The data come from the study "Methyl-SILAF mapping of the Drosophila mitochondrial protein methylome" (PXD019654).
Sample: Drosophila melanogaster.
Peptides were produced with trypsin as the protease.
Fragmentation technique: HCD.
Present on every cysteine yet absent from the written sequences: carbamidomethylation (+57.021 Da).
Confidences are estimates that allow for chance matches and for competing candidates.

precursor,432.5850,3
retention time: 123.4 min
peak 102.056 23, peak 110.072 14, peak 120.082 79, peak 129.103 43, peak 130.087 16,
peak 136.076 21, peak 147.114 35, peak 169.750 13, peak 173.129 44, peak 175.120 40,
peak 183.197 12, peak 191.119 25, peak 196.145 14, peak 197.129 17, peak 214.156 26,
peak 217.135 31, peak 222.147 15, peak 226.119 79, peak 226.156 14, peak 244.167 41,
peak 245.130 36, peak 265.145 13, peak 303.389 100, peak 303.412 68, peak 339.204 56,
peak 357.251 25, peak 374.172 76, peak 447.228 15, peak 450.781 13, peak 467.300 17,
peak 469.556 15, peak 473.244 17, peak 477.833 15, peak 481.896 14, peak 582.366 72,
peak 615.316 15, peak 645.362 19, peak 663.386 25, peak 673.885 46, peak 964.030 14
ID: QLPFEVPQLPK (0.98)
PTMs: none; Chemical formula: C62H98N14O16; Precursor error: +3.6 ppm; Explained intensity: 44%; Bonds covered: 6 of 10; From protein: MICOS complex subunit MIC13 homolog QIL1 (QIL1, Q9VVH3); Location: 52-62; Stretches of unproven order: Q1-P3, F4-E5, P7-Q8
Explained peaks:
102.056 → E immonium
120.082 → F immonium
129.103 → y1-18
130.087 → y1-17
147.114 → y1
214.156 → a2
226.156 → y2-18
244.167 → y2
339.204 → b3
357.251 → y3
374.172 → internal PFE
467.300 → y4-18
473.244 → internal PFEV
582.366 → y5
615.316 → b5